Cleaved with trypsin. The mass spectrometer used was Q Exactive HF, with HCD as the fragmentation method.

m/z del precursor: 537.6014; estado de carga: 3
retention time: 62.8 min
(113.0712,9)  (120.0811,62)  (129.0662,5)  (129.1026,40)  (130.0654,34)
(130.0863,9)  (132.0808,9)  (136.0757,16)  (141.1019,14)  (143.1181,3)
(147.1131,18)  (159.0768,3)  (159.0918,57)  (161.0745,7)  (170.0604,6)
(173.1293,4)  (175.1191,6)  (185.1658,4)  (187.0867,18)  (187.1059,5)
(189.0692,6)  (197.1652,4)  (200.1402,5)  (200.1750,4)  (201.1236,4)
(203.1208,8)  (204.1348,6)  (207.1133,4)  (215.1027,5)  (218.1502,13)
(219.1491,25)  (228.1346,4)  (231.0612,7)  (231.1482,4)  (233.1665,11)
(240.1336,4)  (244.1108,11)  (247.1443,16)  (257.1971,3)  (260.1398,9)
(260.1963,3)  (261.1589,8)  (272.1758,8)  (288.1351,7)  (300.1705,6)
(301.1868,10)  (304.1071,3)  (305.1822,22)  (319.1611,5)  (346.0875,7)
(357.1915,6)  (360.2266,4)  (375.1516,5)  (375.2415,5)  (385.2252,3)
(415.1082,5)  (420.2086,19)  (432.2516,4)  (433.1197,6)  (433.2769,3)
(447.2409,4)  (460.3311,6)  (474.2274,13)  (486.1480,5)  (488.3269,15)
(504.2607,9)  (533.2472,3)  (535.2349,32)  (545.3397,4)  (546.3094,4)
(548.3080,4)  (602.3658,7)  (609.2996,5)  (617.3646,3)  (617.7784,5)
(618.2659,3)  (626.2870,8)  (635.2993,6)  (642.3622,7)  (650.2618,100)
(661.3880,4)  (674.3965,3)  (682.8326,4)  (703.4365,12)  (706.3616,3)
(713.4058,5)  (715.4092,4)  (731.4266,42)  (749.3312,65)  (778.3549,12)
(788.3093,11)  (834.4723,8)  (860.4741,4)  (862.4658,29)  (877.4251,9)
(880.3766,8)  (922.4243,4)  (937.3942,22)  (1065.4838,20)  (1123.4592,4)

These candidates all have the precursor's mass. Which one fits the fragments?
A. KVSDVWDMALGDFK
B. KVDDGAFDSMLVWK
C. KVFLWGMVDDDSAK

C
Matched b and y ions stand at 1 for A, 2 for B and 15 for C.

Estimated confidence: very strong
Ion assignments:
147.1131,y1 +K
218.1502,y2 +A
305.1822,y3 +S
420.2086,y4 +D
535.2349,y5 +D
650.2618,y6 +D
749.3312,y7 +V
880.3766,y8 +M
937.3942,y9 +G
1123.4592,y10 +W
375.2415,b3 +KVF
488.3269,b4 +L
674.3965,b5 +W
731.4266,b6 +G
862.4658,b7 +M
129.1026,y1-H2O
130.0863,y1-NH3
200.1402,y2-H2O
201.1236,y2-NH3
713.4058,b6-H2O
200.1750,a2
460.3311,a4
834.4723,a7
159.0768,int(SA)
161.0745,int(GM-CO)
187.1059,int(VD-CO)
189.0692,int(GM)
215.1027,int(VD)
219.1491,int(VF-CO)
231.0612,int(DD)
233.1665,int(FL-CO)
247.1443,int(VF)
261.1589,int(FL)
272.1758,int(LW-CO)
300.1705,int(LW)
346.0875,int(DDD)
357.1915,int(LWG)
360.2266,int(VFL)
375.1516,int(WGM)
433.1197,int(DDDS)
447.2409,int(FLW)
504.2607,int(FLWG)
546.3094,int(VFLW)
120.0811,immonium F
159.0918,immonium W